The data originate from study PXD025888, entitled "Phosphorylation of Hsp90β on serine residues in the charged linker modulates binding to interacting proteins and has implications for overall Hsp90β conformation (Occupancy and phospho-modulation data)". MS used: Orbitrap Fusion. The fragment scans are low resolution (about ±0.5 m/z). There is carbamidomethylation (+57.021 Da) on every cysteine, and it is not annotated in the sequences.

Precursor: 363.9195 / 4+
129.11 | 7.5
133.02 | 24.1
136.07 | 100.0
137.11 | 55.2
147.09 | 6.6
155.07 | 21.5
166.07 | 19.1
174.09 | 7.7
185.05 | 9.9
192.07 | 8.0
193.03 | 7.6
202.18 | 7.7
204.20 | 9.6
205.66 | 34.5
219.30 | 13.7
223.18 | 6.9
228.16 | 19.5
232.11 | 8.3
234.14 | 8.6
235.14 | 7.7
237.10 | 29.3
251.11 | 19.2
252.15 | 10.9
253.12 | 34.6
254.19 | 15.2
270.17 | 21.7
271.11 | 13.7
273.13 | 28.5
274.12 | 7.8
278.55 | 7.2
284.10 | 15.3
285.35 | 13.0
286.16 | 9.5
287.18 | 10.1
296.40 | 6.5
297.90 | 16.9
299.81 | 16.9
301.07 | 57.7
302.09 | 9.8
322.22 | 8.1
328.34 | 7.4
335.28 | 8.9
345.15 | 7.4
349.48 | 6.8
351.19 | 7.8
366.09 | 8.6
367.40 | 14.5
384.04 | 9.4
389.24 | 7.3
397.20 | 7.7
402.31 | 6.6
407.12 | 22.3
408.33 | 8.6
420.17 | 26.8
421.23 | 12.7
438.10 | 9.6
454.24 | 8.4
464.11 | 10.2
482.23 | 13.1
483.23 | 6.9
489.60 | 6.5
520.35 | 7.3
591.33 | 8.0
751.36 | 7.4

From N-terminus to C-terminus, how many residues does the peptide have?
It contains 11 residues.

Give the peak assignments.
155.07 = y1 | 270.17 = y2 | 407.12 = y3 | 204.20 = y3²⁺ | 520.35 = y4 | 591.33 = y5 | 296.40 = y5²⁺ | 751.36 = y6 | 402.31 = b3 | 253.12 = y2-NH3 | 384.04 = b3-H2O | 237.10 = a2 | 136.07 = immonium Y

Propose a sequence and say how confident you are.
* TYHYHCALHDK(+8): 99%

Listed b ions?
b3.

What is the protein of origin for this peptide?
PHD finger protein 6 (PHF6, Q8IWS0), residues 102 to 112.

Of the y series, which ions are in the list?
y1, y2, y3, y4, y5 and y6.